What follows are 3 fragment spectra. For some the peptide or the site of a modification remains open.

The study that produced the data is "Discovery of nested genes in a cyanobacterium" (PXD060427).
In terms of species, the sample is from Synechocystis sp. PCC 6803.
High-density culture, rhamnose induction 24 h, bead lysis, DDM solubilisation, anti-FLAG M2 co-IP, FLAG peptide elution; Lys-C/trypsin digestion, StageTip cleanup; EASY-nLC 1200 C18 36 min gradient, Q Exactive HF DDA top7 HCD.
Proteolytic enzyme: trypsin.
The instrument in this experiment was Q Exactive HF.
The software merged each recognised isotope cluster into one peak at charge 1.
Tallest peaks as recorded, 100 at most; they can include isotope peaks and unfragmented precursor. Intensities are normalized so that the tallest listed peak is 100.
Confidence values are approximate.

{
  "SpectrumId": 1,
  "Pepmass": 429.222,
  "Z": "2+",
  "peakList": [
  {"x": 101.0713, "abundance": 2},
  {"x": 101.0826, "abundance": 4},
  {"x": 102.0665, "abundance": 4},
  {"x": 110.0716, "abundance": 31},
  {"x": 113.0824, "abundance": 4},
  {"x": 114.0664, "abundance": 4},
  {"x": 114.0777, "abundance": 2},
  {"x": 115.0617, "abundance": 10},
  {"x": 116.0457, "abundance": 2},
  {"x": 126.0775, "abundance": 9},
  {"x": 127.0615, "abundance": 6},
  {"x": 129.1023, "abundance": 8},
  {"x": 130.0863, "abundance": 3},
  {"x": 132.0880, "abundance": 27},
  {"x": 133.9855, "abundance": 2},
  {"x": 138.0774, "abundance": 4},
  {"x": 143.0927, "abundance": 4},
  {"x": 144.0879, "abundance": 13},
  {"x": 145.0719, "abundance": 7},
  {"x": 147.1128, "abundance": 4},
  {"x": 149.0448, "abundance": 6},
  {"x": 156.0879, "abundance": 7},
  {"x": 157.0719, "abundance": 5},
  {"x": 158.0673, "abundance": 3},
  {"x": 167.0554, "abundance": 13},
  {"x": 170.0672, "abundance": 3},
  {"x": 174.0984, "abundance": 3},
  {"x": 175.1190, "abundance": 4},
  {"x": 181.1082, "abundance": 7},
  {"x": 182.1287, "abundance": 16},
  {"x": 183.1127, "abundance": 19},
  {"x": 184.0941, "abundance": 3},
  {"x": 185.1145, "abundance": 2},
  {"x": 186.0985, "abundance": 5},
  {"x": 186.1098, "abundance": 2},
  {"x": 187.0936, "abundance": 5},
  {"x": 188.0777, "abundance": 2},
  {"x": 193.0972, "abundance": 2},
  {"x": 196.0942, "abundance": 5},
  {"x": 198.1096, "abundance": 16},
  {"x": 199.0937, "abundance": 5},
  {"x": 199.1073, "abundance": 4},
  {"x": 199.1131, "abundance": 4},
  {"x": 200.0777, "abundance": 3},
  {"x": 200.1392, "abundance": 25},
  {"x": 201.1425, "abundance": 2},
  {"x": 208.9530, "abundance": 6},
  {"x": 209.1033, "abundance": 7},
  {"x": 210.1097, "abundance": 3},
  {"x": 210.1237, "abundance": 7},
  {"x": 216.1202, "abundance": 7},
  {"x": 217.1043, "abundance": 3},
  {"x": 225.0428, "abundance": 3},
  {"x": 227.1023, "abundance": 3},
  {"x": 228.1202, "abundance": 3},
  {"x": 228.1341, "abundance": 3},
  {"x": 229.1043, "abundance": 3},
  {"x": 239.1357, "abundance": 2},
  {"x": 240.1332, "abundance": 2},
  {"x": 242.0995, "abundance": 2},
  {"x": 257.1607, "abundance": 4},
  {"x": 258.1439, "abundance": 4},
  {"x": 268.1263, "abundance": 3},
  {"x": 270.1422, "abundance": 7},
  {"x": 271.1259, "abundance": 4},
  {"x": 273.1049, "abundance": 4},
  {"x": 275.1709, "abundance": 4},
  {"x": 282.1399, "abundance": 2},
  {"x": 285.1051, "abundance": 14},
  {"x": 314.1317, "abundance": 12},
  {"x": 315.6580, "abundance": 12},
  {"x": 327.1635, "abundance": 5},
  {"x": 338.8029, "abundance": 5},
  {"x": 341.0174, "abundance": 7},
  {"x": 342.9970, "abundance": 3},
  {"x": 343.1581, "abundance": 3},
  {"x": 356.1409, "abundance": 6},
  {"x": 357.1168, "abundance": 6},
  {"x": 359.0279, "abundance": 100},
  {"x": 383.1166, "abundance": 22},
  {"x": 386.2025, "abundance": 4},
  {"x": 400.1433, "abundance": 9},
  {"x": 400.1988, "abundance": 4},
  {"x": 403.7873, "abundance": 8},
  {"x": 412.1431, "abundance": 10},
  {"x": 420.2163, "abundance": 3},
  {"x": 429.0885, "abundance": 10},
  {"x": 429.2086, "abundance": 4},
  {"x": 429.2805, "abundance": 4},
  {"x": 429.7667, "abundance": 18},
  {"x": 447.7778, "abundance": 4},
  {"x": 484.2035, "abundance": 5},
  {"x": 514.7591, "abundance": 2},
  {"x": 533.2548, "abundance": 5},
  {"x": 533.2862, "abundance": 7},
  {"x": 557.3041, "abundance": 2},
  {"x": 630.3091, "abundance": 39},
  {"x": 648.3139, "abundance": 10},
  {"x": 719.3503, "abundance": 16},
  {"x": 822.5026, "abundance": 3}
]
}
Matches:
* QVPEEQK (prob. 45%)
* another sequence or form (prob. 55%)
Fragment assignments:
a1: 101.07
y1-H2O: 129.10
y1-NH3: 130.09
y1: 147.11
a2: 200.14
a2 iso1: 201.14
b2-H2O: 210.12
b2: 228.13
y2-H2O: 257.16
y2-NH3: 258.14
y2: 275.17
y5(2+): 315.66
y3-H2O: 386.20
p-H2O(2+): 420.22
y4: 533.25
y5: 630.31

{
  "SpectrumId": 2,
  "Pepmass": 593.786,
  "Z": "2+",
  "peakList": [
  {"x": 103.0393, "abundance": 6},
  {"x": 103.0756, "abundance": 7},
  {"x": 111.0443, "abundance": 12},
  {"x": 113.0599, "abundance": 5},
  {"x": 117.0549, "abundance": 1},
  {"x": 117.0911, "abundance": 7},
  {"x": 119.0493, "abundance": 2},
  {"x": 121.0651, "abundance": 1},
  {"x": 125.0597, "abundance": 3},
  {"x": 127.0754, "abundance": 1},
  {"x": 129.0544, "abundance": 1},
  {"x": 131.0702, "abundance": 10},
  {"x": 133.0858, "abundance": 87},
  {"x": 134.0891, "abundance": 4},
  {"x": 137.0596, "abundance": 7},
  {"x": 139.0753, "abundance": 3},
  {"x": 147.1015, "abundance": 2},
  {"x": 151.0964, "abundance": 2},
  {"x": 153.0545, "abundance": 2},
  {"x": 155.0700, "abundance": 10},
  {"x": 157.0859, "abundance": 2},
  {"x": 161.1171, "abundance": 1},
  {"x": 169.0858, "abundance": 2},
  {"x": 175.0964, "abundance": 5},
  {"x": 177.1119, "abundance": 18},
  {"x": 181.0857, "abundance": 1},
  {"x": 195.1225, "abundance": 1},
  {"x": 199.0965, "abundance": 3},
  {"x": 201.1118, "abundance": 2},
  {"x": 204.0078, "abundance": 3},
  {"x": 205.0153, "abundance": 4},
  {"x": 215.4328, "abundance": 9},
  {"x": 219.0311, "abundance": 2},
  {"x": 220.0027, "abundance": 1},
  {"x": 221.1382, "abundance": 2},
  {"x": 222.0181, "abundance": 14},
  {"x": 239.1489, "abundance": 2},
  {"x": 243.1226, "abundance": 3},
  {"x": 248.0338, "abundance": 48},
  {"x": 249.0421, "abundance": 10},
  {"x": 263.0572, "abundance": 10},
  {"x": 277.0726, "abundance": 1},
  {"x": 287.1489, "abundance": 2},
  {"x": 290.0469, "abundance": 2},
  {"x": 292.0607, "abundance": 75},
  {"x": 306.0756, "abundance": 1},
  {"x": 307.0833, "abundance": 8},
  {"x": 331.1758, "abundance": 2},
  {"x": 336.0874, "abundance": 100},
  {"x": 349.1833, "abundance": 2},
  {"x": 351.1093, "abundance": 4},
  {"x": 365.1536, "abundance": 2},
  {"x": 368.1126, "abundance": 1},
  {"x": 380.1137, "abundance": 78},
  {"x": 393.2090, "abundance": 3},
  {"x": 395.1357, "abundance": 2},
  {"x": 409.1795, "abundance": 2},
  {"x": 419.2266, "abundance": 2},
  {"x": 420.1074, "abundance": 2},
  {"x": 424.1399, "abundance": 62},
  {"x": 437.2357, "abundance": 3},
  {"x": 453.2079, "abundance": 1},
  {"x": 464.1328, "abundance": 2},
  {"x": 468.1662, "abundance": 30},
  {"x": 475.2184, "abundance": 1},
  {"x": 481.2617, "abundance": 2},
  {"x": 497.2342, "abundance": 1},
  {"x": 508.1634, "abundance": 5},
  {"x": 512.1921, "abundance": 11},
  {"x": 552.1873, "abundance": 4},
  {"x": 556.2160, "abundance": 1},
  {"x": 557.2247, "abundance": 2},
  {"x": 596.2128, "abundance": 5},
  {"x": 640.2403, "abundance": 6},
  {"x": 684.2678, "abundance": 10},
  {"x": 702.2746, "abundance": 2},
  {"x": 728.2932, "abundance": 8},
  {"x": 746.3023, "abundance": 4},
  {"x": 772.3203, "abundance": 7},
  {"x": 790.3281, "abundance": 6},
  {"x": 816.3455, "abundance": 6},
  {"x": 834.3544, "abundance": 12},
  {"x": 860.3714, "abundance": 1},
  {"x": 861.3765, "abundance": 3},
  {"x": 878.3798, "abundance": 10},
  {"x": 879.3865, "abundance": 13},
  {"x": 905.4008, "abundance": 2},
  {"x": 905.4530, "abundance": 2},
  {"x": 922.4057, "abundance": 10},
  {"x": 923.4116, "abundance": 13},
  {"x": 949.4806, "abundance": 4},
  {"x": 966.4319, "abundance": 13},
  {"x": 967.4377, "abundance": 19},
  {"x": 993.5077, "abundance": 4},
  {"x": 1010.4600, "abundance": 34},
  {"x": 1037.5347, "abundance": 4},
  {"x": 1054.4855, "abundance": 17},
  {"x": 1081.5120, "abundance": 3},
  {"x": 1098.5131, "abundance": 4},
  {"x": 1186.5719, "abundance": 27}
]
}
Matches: no peptide assigned

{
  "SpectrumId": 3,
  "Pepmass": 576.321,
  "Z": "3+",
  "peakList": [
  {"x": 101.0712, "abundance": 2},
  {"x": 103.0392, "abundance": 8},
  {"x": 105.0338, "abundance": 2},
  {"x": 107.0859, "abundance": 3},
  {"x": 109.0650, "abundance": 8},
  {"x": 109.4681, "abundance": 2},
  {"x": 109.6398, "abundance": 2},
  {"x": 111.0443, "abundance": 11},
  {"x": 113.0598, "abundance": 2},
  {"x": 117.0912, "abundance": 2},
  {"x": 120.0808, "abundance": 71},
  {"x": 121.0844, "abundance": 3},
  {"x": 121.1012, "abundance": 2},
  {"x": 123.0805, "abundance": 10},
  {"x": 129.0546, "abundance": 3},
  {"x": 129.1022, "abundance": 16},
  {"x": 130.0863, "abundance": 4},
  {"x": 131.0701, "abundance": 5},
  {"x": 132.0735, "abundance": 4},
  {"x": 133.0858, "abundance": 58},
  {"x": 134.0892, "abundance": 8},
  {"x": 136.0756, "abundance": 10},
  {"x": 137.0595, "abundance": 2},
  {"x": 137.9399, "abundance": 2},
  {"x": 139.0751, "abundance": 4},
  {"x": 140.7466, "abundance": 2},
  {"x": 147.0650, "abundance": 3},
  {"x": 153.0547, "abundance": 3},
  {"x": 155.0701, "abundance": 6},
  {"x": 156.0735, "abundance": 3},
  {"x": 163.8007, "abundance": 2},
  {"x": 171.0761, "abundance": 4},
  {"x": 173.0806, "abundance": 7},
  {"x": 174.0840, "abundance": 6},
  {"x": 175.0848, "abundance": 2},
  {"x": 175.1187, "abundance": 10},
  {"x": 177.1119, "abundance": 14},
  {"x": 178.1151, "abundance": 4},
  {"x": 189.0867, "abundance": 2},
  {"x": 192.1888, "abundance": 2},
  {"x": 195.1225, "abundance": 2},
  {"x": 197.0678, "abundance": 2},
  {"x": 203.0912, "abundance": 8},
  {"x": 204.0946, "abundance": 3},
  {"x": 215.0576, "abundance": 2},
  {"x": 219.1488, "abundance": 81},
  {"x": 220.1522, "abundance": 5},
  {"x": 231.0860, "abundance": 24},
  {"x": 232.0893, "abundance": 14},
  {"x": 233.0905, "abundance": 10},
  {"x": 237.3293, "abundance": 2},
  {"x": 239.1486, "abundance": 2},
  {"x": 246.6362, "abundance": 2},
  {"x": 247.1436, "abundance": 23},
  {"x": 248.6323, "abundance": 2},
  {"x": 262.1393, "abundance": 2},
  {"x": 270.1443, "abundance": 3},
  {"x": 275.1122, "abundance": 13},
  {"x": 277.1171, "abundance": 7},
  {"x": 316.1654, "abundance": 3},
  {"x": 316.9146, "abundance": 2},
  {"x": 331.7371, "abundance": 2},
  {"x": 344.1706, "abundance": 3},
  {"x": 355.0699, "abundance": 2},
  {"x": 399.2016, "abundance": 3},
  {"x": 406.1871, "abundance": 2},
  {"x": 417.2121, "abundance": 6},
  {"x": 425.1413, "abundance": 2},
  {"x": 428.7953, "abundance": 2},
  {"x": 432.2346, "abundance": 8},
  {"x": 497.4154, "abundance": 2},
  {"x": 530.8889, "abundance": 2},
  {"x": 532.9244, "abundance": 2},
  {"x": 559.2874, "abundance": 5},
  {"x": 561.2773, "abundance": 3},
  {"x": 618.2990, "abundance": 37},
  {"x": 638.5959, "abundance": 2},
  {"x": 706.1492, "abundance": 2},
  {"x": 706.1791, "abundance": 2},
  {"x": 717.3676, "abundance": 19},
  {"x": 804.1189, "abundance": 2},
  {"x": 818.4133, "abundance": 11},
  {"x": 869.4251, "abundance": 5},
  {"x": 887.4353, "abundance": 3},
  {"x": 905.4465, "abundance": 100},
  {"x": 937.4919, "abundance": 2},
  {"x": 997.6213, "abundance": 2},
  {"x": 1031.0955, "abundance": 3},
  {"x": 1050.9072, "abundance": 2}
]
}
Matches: no peptide assigned